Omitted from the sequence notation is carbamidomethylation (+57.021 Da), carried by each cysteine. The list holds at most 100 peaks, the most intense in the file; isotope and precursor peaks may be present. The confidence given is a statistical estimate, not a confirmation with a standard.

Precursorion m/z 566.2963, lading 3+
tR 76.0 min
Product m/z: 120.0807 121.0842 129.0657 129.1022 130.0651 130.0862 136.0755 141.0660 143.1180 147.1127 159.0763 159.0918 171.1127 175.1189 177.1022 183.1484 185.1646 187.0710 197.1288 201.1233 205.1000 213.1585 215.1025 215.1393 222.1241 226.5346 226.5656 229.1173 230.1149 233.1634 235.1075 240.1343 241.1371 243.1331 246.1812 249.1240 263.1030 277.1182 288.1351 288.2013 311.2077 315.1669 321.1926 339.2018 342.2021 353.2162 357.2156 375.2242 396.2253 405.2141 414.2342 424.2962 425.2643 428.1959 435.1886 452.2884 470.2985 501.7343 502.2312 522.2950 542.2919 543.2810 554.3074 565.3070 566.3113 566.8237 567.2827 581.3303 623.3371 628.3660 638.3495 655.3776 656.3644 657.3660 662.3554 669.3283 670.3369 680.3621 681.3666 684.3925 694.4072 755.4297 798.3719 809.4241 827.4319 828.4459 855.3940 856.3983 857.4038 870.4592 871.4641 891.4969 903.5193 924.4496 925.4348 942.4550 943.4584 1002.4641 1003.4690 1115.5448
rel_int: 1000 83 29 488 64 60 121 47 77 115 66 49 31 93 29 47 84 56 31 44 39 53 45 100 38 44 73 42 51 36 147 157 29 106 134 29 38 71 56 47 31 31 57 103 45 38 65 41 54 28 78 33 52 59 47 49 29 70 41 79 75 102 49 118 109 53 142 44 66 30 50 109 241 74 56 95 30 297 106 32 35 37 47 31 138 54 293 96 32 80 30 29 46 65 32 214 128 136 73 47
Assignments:
y1 +K 147.1127
y2 +V 246.1812
y3 +E 375.2242
y4 +F 522.2950
y5 +T 623.3371
y6 +G 680.3621
y7 +F 827.4319
y8 +D 942.4550
b2 +GE 187.0710
b3 +K 315.1669
b4 +V 414.2342
b5 +Q[Deamidated] 543.2810
b6 +L 656.3644
b7 +V 755.4297
b8 +D 870.4592
y1-18 129.1022
y1-17 130.0862
y3-18 357.2156
y6-18 662.3554
y7-18 809.4241
y7-18^2 405.2141
y8-18 924.4496
y8-17 925.4348
b4-18 396.2253
b6-18 638.3495
a2 159.0763
a6 628.3660
int(LV-28) 185.1646
int(VQ[Deamidated]-28) 201.1233
int(LV) 213.1585
int(VD) 215.1025
int(Q[Deamidated]L-28) 215.1393
int(VQ[Deamidated]) 229.1173
int(DF-28) 235.1075
int(Q[Deamidated]L) 243.1331
int(TF) 249.1240
int(DF) 263.1030
int(FE) 277.1182
int(VQ[Deamidated]L) 342.2021
int(GTFE) 435.1886
int(KVQ[Deamidated]L) 470.2985
immonium F 120.0807
immonium F 13C 121.0842
b6 13C 657.3660
y6 13C 681.3666
b8 13C 871.4641
y8 13C 943.4584
Candidate peptides: {"GEKVQ[Deamidated]LVDFGTFEVK": 0.95}
PTMs: deamidation on Q5 | Chemical formula: C78H121N17O25 | Explained intensity: 59% | Cleavages seen: 13 of 14 | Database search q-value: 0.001

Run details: The sample derives from Fervidobacterium pennivorans DSM 9078. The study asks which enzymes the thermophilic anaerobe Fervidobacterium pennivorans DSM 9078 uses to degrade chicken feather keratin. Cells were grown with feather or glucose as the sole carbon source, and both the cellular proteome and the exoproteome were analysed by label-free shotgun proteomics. Sample conditions: strain: DSM 9078; genome: CP003260. The digest was prepared with trypsin. The mass spectrometer was Orbitrap Exploris 480.